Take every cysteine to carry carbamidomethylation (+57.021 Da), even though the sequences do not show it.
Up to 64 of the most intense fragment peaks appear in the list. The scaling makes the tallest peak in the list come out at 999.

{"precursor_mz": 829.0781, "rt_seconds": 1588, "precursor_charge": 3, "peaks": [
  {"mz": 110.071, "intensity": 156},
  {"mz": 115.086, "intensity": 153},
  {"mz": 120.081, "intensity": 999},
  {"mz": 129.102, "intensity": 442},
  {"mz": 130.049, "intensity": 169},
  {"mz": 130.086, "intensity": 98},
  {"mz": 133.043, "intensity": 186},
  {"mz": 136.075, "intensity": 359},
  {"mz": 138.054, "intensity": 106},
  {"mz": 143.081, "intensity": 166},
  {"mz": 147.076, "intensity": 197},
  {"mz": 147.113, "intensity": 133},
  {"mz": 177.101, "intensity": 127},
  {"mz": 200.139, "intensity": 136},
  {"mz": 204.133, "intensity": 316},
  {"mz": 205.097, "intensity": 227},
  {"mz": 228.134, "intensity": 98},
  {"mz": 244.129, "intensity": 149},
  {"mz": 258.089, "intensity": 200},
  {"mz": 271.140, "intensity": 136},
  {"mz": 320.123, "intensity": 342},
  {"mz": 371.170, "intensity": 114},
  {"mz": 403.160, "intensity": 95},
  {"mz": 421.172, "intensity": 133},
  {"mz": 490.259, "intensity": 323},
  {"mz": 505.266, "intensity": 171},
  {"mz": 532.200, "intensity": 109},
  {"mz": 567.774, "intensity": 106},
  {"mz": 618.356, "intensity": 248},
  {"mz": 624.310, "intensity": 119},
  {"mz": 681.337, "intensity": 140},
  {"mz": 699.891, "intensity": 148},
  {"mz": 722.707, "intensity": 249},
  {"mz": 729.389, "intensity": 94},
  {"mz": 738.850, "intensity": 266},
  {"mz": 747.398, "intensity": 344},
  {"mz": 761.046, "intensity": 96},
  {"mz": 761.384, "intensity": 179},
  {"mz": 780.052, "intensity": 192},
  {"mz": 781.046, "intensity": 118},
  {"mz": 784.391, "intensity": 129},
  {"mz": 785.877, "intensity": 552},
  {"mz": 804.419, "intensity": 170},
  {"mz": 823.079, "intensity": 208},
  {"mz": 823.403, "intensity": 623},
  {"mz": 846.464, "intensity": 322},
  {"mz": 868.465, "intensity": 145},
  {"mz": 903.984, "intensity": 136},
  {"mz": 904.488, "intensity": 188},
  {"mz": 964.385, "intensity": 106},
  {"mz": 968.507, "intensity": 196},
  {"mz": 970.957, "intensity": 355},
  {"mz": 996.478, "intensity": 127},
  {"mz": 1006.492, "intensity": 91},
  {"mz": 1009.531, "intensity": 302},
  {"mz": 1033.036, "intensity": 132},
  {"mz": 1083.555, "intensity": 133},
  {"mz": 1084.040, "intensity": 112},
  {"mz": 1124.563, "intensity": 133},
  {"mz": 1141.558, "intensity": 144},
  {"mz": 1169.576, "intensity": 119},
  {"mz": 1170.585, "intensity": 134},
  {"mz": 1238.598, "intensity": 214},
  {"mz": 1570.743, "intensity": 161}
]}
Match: FGDTEEAKKQINDYVEKGTQGK
Certainty: firm, 99%
Also possible: -
Formula: C107H169N29O39
Calculated mass: 2484.2132 Da
Mass error: -0.3 ppm
Source protein: Alpha-1-antitrypsin (SERPINA1, P01009)
Organism: Homo sapiens
Neutral mass: 2484.212 Da
Stretches of unproven order: G18-Q20
Ions assigned:
m/z 147.113: y1
m/z 204.133: y2
m/z 490.259: y5
m/z 618.356: y6
m/z 747.398: y7
m/z 846.464: y8
m/z 1009.531: y9
m/z 505.266: y9(2+)
m/z 1124.563: y10
m/z 1238.598: y11
m/z 804.419: y14(2+)
m/z 868.465: y15(2+)
m/z 903.984: y16(2+)
m/z 968.507: y17(2+)
m/z 1033.036: y18(2+)
m/z 1083.555: y19(2+)
m/z 722.707: y19(3+)
m/z 761.046: y20(3+)
m/z 1169.576: y21(2+)
m/z 780.052: y21(3+)
m/z 205.097: b2
m/z 320.123: b3
m/z 421.172: b4
m/z 1006.492: b9
m/z 567.774: b10(2+)
m/z 624.310: b11(2+)
m/z 681.337: b12(2+)
m/z 738.850: b13(2+)
m/z 1141.558: b20(2+)
m/z 129.102: y1-H2O
m/z 130.086: y1-NH3
m/z 729.389: y7-H2O
m/z 403.160: b4-H2O
m/z 532.200: b5-H2O
m/z 177.101: a2
m/z 823.079: precursor-H2O(3+)
m/z 823.403: precursor-NH3(3+)
m/z 200.139: AK internal
m/z 228.134: IN internal
m/z 120.081: imm(F)
m/z 136.075: imm(Y)
m/z 761.384: y20(3+) 13C
m/z 904.488: y16(2+) 13C

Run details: The sample was taken from Homo sapiens. Urine ultrafiltration separating proteins (retentate, digested) from endogenous peptides (filtrate); each fractionated into pooled fractions (3-5, 6, 7-9); LC-MS/MS on Q Exactive, duplicate injections. Ions fragmented via HCD.